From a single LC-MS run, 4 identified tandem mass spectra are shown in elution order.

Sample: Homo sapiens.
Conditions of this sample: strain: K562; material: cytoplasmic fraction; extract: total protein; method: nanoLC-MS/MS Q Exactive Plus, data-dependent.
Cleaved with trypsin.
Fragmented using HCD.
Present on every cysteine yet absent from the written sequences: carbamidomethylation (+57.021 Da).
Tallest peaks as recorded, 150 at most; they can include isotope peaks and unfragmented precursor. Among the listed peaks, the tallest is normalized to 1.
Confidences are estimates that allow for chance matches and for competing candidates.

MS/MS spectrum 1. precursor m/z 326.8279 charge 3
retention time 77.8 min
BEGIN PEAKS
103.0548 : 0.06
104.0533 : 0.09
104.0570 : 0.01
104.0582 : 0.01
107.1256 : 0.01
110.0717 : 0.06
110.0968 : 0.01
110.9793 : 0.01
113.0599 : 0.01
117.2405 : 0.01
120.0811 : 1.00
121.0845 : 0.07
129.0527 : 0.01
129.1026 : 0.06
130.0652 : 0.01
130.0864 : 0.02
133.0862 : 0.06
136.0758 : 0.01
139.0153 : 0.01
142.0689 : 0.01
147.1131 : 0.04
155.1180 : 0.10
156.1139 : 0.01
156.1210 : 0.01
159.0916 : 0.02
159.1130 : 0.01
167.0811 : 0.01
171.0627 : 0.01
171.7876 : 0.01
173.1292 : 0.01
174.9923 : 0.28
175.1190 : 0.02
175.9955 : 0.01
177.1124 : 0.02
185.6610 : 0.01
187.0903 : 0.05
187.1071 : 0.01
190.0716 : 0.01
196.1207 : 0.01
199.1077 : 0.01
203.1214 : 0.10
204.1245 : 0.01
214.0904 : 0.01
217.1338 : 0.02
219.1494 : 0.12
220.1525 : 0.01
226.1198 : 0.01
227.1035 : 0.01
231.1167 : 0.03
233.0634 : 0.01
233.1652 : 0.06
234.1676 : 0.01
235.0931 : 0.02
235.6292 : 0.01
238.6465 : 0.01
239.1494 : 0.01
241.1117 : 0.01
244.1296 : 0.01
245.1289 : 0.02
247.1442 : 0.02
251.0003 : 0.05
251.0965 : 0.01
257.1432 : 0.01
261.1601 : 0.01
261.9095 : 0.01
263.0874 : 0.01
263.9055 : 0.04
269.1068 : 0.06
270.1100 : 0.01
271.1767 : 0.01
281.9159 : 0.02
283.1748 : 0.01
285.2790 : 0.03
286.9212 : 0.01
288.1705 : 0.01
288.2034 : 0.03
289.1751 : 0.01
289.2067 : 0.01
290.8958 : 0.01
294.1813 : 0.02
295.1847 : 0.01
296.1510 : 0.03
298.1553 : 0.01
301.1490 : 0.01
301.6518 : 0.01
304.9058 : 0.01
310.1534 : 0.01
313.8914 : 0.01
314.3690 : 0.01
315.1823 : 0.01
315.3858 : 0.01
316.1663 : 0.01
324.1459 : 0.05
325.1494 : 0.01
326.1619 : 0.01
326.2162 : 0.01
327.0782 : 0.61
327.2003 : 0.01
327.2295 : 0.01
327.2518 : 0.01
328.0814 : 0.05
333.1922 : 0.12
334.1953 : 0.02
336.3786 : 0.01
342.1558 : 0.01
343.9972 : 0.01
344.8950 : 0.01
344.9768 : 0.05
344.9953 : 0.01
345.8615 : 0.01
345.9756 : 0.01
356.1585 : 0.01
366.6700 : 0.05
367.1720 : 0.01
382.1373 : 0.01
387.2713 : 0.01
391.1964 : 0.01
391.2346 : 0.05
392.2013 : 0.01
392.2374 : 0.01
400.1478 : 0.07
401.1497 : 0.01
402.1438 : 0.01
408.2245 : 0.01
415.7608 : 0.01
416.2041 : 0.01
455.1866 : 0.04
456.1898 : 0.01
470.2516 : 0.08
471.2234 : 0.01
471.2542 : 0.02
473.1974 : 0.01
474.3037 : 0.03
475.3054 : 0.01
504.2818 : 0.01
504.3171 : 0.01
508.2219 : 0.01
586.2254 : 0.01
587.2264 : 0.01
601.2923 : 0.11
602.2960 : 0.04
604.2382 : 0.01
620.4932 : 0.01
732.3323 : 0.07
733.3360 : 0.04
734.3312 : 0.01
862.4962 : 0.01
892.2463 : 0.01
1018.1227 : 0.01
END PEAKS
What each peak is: y1 +K (147.1131), y2 +W (333.1922), y3 +H (470.2516), y3²⁺ (235.6292), y4 +M (601.2923), y4²⁺ (301.1490), y5 +M (732.3323), y5²⁺ (366.6700), y6²⁺ +V (416.2041), b2 +FV (247.1442), y1-H2O (129.1026), y1-NH3 (130.0864), y2-H2O (315.1823), y2-NH3 (316.1663), a2 (219.1494), int VM-CO (203.1214), int VM (231.1167), int MM-CO (235.0931), int MH-CO (241.1117), int MM (263.0874), int MH (269.1068), int HW-CO (296.1510), int HW (324.1459), int MMH (400.1478), int MHW (455.1866), int MMHW (586.2254), M immonium (104.0533), H immonium (110.0717), F immonium (120.0811), W immonium (159.0916), F immonium isotope (121.0845), int VM-CO isotope (204.1245), a2 isotope (220.1525), int MH isotope (270.1100), y4²⁺ isotope (301.6518), int HW isotope (325.1494), y2 isotope (334.1953), y5²⁺ isotope (367.1720), int MMH isotope (401.1497), int MHW isotope (456.1898), y3 isotope (471.2542), int MMHW isotope (587.2264), y4 isotope (602.2960), y5 isotope (733.3360)
Peptide call: FVMMHWK - high
Share of listed intensity explained: 55% | Cleavages seen: 6 of 6 | Protein: Transcription elongation factor A protein-like 8 (TCEAL8, Q8IYN2)

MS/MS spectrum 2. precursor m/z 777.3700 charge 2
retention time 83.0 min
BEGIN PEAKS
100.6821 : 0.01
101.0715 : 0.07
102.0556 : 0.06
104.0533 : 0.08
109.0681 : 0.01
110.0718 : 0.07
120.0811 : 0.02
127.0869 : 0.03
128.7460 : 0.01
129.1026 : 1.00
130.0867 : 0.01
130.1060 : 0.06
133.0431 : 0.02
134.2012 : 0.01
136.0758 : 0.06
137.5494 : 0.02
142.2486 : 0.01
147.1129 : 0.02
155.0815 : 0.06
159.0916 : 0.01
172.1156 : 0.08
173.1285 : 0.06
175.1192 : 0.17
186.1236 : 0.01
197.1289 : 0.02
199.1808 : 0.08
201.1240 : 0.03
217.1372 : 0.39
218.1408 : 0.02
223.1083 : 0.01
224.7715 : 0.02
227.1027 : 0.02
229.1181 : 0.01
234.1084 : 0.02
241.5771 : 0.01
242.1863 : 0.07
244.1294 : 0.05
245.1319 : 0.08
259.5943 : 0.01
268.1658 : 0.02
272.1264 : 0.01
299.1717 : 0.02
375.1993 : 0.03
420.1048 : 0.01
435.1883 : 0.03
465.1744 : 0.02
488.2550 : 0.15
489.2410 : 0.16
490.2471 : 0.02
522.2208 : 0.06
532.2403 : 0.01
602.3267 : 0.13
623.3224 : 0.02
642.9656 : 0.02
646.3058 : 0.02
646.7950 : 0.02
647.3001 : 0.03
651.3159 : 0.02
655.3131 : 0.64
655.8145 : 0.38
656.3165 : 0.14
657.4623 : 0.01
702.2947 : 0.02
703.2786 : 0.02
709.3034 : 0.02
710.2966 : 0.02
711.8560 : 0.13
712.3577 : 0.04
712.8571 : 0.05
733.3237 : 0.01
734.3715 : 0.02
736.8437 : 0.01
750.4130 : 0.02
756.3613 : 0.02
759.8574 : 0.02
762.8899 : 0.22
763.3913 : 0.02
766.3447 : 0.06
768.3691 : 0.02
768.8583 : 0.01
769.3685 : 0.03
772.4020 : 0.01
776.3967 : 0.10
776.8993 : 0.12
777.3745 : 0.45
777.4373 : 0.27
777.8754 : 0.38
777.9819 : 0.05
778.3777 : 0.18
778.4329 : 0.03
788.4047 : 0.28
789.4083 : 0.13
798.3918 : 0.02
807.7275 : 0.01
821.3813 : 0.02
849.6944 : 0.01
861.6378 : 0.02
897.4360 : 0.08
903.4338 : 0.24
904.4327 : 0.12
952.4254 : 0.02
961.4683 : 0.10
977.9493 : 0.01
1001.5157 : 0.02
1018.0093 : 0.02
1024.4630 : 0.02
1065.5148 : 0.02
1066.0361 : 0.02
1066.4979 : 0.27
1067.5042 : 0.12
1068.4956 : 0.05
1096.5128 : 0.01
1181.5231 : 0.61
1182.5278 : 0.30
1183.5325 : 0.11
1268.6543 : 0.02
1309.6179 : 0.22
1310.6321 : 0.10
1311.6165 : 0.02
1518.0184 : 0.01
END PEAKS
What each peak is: y1 +R (175.1192), y3 +AE (375.1993), y4 +N (489.2410), y5 +I (602.3267), y6 +W (788.4047), y7 +D (903.4338), y8 +Y (1066.4979), y9 +D (1181.5231), y10 +K (1309.6179), y10²⁺ (655.3131), y11²⁺ +L (711.8560), b2 +ML (245.1319), b4 +KD (488.2550), b5 +Y (651.3159), b6 +D (766.3447), b7 +W (952.4254), b8 +I (1065.5148), y10-H2O²⁺ (646.3058), y10-NH3²⁺ (646.7950), a2 (217.1372), a5 (623.3224), parent-H2O²⁺ (768.3691), parent-NH3²⁺ (768.8583), parent²⁺ (777.3745), int LK (242.1863), int KD (244.1294), int INA (299.1717), int YDW (465.1744), int KDYD (522.2208), E immonium (102.0556), M immonium (104.0533), Y immonium (136.0758), W immonium (159.0916), a2 isotope (218.1408), y4 isotope (490.2471), y10-NH3²⁺ isotope (647.3001), y10²⁺ isotope (655.8145), y10²⁺ 2nd isotope (656.3165), y11²⁺ isotope (712.3577), y11²⁺ 2nd isotope (712.8571), parent²⁺ isotope (777.8754), parent²⁺ 2nd isotope (778.3777), y6 isotope (789.4083), y7 isotope (904.4327), y8 isotope (1067.5042), y9 isotope (1182.5278), y9 2nd isotope (1183.5325), y10 isotope (1310.6321)
Peptide call: MLKDYDWINAER - fairly high
Share of listed intensity explained: 66% | Cleavages seen: 10 of 11 | Protein: Structural maintenance of chromosomes protein 2 (SMC2, O95347)

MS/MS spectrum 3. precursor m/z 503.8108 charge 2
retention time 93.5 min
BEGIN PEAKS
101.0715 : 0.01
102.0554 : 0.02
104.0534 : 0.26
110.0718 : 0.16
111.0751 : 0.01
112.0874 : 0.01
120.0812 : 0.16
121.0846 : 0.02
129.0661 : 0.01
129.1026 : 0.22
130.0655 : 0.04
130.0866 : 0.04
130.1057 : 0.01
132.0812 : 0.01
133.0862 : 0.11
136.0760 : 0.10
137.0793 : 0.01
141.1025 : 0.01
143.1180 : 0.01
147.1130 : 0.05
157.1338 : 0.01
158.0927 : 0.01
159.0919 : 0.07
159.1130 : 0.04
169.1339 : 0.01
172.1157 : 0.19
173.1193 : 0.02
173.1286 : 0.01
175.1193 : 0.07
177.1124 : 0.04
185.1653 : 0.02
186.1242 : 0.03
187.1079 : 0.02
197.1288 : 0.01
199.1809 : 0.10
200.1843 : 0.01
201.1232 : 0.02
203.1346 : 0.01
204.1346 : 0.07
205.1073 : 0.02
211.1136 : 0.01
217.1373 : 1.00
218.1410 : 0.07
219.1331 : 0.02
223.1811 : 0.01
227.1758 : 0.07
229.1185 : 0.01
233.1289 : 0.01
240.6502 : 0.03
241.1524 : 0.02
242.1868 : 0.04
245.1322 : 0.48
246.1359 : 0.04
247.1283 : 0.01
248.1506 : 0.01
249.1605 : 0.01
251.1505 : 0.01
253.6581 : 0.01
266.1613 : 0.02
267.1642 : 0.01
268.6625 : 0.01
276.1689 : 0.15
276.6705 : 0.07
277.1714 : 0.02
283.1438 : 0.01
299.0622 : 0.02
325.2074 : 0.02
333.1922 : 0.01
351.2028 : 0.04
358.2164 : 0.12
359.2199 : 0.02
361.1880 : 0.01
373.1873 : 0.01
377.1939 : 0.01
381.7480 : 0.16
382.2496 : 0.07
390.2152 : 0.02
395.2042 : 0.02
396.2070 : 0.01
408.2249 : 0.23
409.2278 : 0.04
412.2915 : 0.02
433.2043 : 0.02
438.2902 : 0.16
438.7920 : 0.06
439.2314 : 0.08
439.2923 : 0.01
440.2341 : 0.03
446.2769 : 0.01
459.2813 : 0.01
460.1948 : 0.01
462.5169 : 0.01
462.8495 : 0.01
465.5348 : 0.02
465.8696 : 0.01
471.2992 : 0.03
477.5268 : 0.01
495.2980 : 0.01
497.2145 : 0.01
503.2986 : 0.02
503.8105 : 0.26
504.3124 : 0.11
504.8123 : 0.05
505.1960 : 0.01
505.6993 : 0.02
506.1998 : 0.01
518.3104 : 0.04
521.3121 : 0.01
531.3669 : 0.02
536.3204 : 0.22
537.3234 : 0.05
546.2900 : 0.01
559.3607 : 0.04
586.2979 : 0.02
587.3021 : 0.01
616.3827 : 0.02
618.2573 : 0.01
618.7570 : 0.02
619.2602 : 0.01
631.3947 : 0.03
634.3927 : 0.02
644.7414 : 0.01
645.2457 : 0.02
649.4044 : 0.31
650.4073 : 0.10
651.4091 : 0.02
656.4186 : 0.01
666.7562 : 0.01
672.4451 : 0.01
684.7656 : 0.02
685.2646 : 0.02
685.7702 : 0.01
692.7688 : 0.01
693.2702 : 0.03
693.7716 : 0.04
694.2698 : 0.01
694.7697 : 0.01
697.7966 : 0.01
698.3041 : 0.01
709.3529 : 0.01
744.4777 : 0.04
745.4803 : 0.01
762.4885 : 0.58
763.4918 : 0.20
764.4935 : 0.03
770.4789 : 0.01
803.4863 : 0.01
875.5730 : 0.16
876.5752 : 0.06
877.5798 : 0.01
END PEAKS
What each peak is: y1 +K (147.1130), y2 +G (204.1346), y3 +F (351.2028), y4 +G (408.2249), y5 +K (536.3204), y5²⁺ (268.6625), y6 +L (649.4044), y6²⁺ (325.2074), y7 +L (762.4885), y7²⁺ (381.7480), y8 +L (875.5730), y8²⁺ (438.2902), b2 +ML (245.1322), b3 +L (358.2164), b4 +L (471.2992), b6 +KG (656.4186), b7 +F (803.4863), y1-H2O (129.1026), y1-NH3 (130.0866), y2-H2O (186.1242), y2-NH3 (187.1079), y3-H2O (333.1922), y4-H2O (390.2152), a2 (217.1373), parent-NH3²⁺ (495.2980), parent²⁺ (503.8105), int LL-CO (199.1809), int LL (227.1758), int LK (242.1868), int LLKG (412.2915), int LKGF (446.2769), M immonium (104.0534), F immonium (120.0812), F immonium isotope (121.0846), y1-H2O isotope (130.1057), int LL-CO isotope (200.1843), a2 isotope (218.1410), b2 isotope (246.1359), b3 isotope (359.2199), y7²⁺ isotope (382.2496), y4 isotope (409.2278), y8²⁺ isotope (438.7920), y8²⁺ 2nd isotope (439.2923), parent²⁺ isotope (504.3124), parent²⁺ 2nd isotope (504.8123), y5 isotope (537.3234), y6 isotope (650.4073), y6 2nd isotope (651.4091), y7 isotope (763.4918), y7 2nd isotope (764.4935), y8 isotope (876.5752), y8 2nd isotope (877.5798)
Peptide call: MLLLKGFGK - high
Share of listed intensity explained: 70% | Cleavages seen: 8 of 8 | Protein: Pyridoxine-5'-phosphate oxidase (PNPO, Q9NVS9)

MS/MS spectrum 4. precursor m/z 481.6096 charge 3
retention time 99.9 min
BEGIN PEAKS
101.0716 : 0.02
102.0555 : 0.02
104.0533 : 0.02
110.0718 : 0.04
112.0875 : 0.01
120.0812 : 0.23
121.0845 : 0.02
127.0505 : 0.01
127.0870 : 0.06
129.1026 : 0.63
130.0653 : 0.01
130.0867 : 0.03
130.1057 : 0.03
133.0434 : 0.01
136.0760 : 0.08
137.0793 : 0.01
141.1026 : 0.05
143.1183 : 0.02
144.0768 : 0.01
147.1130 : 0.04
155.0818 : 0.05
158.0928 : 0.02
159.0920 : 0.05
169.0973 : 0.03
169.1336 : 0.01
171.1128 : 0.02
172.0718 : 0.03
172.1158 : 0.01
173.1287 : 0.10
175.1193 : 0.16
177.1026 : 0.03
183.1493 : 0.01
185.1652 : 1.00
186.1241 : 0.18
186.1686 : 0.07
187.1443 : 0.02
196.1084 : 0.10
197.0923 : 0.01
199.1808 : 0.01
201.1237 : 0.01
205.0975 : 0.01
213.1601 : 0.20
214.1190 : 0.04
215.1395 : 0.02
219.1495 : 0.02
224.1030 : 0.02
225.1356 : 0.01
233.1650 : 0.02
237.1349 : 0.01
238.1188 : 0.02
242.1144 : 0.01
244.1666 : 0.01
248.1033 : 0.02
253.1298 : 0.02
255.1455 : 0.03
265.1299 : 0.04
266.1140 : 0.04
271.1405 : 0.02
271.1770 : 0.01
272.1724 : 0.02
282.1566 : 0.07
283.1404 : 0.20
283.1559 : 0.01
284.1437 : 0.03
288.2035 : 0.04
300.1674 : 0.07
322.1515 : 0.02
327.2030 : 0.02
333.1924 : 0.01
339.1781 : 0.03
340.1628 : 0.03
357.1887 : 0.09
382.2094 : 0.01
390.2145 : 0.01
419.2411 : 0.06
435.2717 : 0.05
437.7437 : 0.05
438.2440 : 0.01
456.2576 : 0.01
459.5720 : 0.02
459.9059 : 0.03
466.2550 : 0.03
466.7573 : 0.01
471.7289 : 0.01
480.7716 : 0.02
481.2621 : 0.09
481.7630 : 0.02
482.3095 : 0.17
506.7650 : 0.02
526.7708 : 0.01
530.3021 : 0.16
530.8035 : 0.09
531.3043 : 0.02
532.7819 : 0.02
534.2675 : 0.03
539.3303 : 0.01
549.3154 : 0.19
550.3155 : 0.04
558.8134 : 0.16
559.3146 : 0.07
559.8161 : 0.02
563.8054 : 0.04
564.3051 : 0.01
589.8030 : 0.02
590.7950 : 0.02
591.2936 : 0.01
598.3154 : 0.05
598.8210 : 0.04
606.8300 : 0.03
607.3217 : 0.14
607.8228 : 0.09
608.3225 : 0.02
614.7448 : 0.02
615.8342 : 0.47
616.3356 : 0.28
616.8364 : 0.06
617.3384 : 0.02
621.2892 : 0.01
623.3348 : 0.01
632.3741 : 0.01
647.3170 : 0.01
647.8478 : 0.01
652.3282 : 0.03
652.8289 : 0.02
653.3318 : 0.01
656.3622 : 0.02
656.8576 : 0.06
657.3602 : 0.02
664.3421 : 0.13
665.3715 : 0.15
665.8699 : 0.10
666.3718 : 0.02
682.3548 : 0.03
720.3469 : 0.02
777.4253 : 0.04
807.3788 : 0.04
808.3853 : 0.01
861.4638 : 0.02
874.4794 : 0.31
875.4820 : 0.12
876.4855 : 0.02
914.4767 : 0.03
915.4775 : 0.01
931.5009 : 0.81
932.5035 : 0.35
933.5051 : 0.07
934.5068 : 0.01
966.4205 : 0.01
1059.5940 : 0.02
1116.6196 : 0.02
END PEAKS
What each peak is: y1 +R (175.1193), y2 +L (288.2035), y3 +F (435.2717), y4 +N (549.3154), y5 +D (664.3421), y6 +L (777.4253), y7 +P (874.4794), y7²⁺ (437.7437), y8 +G (931.5009), y8²⁺ (466.2550), y9 +K (1059.5940), y9²⁺ (530.3021), y10 +G (1116.6196), y10²⁺ (558.8134), y11²⁺ +N (615.8342), y12²⁺ +V (665.3715), b2 +LV (213.1601), b3 +N (327.2030), y1-NH3 (158.0928), y2-NH3 (271.1770), y4-H2O (531.3043), y5-NH3 (647.3170), y8-NH3 (914.4767), y11-H2O²⁺ (606.8300), y11-NH3²⁺ (607.3217), y12-H2O²⁺ (656.3622), y12-NH3²⁺ (656.8576), a2 (185.1652), int GP-CO (127.0870), int NG-CO (144.0768), int GP (155.0818), int NG (172.0718), int GK (186.1241), int VN (214.1190), int VNG (271.1405), int NGK (300.1674), int NGKG (357.1887), R-NH3 immonium (112.0875), F immonium (120.0812), F immonium isotope (121.0845), a2 isotope (186.1686), y7²⁺ isotope (438.2440), y8²⁺ isotope (466.7573), y9²⁺ isotope (530.8035), y4 isotope (550.3155), y10²⁺ isotope (559.3146), y10²⁺ 2nd isotope (559.8161), y11-NH3²⁺ isotope (607.8228), y11-NH3²⁺ 2nd isotope (608.3225), y11²⁺ isotope (616.3356), y11²⁺ 2nd isotope (616.8364), y11²⁺ 3rd isotope (617.3384), y12-NH3²⁺ isotope (657.3602), y12²⁺ isotope (665.8699), y12²⁺ 2nd isotope (666.3718), y7 isotope (875.4820), y7 2nd isotope (876.4855), y8-NH3 isotope (915.4775), y8 isotope (932.5035), y8 2nd isotope (933.5051), y8 3rd isotope (934.5068)
Peptide call: LVNGKGPLDNFLR - high
Share of listed intensity explained: 68% | Cleavages seen: 12 of 12 | Protein: Chromatin assembly factor 1 subunit A (CHAF1A, Q13111)